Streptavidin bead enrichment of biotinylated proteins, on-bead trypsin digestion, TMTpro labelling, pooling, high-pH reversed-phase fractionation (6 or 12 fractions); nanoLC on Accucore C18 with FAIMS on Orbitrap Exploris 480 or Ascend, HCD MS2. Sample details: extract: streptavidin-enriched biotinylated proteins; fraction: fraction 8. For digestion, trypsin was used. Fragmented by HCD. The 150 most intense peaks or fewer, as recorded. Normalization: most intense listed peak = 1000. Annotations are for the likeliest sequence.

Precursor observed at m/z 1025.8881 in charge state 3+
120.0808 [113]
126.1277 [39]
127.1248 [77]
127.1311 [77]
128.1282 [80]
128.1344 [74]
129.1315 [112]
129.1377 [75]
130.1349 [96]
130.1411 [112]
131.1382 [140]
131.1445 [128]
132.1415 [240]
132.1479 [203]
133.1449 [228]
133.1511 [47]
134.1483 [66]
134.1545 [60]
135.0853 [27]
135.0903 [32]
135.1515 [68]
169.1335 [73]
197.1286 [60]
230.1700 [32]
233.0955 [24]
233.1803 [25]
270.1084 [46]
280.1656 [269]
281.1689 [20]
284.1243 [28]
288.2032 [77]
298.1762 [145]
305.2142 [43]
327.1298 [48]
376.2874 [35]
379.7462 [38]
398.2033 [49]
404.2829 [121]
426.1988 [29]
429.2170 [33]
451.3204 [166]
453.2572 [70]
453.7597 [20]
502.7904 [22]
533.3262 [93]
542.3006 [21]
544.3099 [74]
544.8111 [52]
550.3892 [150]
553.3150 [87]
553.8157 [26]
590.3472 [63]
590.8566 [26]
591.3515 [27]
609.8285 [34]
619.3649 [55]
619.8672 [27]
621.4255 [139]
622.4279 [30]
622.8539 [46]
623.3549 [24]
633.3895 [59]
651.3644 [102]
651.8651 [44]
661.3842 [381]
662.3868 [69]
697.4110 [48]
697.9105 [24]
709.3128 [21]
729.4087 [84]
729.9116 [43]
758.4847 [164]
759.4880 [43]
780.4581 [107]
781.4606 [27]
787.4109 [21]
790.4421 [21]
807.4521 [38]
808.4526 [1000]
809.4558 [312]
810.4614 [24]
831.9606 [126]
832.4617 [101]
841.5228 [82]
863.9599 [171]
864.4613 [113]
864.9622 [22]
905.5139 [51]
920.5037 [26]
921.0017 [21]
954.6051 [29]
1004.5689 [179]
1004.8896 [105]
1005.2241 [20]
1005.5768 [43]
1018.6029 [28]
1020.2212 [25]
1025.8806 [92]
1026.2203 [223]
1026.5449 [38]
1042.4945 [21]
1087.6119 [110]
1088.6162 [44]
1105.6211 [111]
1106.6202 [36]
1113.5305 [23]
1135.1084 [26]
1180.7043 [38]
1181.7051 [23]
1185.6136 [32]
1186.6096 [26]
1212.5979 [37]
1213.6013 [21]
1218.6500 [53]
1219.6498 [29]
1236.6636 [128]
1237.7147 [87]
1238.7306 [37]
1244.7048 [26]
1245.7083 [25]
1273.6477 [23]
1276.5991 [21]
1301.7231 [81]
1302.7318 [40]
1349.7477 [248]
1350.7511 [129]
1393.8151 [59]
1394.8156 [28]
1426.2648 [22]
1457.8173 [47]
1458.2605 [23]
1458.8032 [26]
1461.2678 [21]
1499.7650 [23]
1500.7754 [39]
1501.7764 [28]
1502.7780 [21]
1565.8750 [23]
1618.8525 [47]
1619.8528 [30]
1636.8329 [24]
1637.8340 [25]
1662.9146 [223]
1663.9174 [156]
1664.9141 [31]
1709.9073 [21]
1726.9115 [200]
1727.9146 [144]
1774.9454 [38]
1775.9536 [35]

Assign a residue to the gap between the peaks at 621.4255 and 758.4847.
The peaks are 137.0592 apart, matching histidine (H) with residue mass 137.0589.

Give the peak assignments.
451.3204 y1, 550.3892 y2, 621.4255 y3, 758.4847 y4, 379.7462 y4++, 1018.6029 y6, 1244.7048 y8, 622.8539 y8++, 1301.7231 y9, 651.3644 y9++, 1457.8173 y11, 729.4087 y11++, 1726.9115 y14, 863.9599 y14++, 920.5037 y15++, 404.2829 b1, 533.3262 b2, 590.3472 b3, 661.3842 b4, 808.4526 b5, 905.5139 b6, 1004.5689 b7, 1105.6211 b8, 1236.6636 b9, 1349.7477 b10, 1618.8525 b13, 1774.9454 b15, 841.5228 y5-CH4SO, 954.6051 y6-CH4SO, 1180.7043 y8-CH4SO, 590.8566 y8-CH4SO++, 619.3649 y9-CH4SO++, 1393.8151 y11-CH4SO, 697.4110 y11-CH4SO++, 1662.9146 y14-CH4SO, 831.9606 y14-CH4SO++, 790.4421 b5-H2O, 1087.6119 b8-H2O, 1218.6500 b9-H2O, 376.2874 a1, 633.3895 a4, 780.4581 a5, 1020.2212 parent-NH3+++, 169.1335 PV-CO internal, 197.1286 PV internal, 233.0955 TM internal, 270.1084 PGD internal, 280.1656 PVT-H2O internal, 284.1243 GPE internal, 298.1762 PVT internal, 327.1298 PGDG internal, 426.1988 PGDGV internal, 429.2170 PVTM internal, 542.3006 PVTML internal, 120.0808 F immonium, 305.2142 tag ion, 126.1277 reporter, 127.1248 reporter, 127.1311 reporter, 128.1282 reporter, 128.1344 reporter, 129.1315 reporter, 129.1377 reporter, 130.1349 reporter, 130.1411 reporter, 131.1382 reporter, 131.1445 reporter, 132.1415 reporter, 132.1479 reporter, 133.1449 reporter, 133.1511 reporter, 134.1483 reporter, 134.1545 reporter, 135.1515 reporter, 281.1689 PVT-H2O internal M+1, 591.3515 b3 M+1, 619.8672 y9-CH4SO++ M+1, 622.4279 y3 M+1, 623.3549 y8++ M+1, 651.8651 y9++ M+1, 662.3868 b4 M+1, 697.9105 y11-CH4SO++ M+1, 729.9116 y11++ M+1, 759.4880 y4 M+1, 781.4606 a5 M+1, 809.4558 b5 M+1, 810.4614 b5 M+2, 832.4617 y14-CH4SO++ M+1, 864.4613 y14++ M+1, 864.9622 y14++ M+2, 921.0017 y15++ M+1, 1005.5768 b7 M+1, 1088.6162 b8-H2O M+1, 1106.6202 b8 M+1, 1181.7051 y8-CH4SO M+1, 1219.6498 b9-H2O M+1, 1245.7083 y8 M+1, 1302.7318 y9 M+1, 1350.7511 b10 M+1, 1394.8156 y11-CH4SO M+1, 1619.8528 b13 M+1, 1663.9174 y14-CH4SO M+1, 1664.9141 y14-CH4SO M+2, 1727.9146 y14 M+1, 1775.9536 b15 M+1

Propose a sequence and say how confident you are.
(tmtpro)-VEGAFPVTMLPGDGVGPELM(ox)HAVK(tmtpro) (confidence 99%)

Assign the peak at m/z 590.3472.
mz=590.3472; ion=b3; description=the first 3 residues (VEG), charge 1+

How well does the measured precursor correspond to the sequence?
The error is -0.2 ppm, given a calculated m/z of 1025.8883.

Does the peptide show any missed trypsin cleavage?
None.

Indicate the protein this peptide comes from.
Isocitrate dehydrogenase [NAD] subunit, mitochondrial (Idh3b, Q91VA7), residues 44 to 67.